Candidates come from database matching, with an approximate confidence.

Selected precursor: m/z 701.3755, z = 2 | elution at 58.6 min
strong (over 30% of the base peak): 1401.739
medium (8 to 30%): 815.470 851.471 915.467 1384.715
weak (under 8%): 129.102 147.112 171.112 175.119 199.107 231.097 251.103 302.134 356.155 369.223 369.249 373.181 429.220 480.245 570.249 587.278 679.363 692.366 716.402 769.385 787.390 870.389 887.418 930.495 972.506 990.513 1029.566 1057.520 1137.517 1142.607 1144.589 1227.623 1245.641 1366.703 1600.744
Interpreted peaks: 175.12 y1 | 716.40 y7 | 815.47 y8 | 930.50 y9 | 1029.57 y10 | 1144.59 y11 | 1245.64 y12 | 373.18 b3 | 587.28 b5 | 887.42 b8 | 1057.52 b10 | 1227.62 b12 | 356.16 b3-NH3 | 570.25 b5-NH3 | 870.39 b8-NH3 | 692.37 precursor-H2O++ | 1401.74 precursor | 302.13 int DVS
Best candidate: RTDVDVSNLGIGR
Chance of being right: 99%
Mods: none; Calculated monoisotopic mass: 1400.7372 Da; Precursor error: -0.5 ppm; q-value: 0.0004; From protein: Cytosol aminopeptidase (g.23098, A0A1B6G7K8); Residues: 431-443; Precursor neutral mass: 1400.736 Da; Cleavage: one end was not made by the enzyme

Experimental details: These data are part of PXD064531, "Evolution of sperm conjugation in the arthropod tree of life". Recorded for this sample: organism: Cuerna striata; material: spermatostyles (pooled from several males); extract: SDS-PAGE gel slice, in-gel tryptic digest; fraction: gel slice 2. Proteins were digested with trypsin. MS/MS acquired on Orbitrap Fusion Lumos.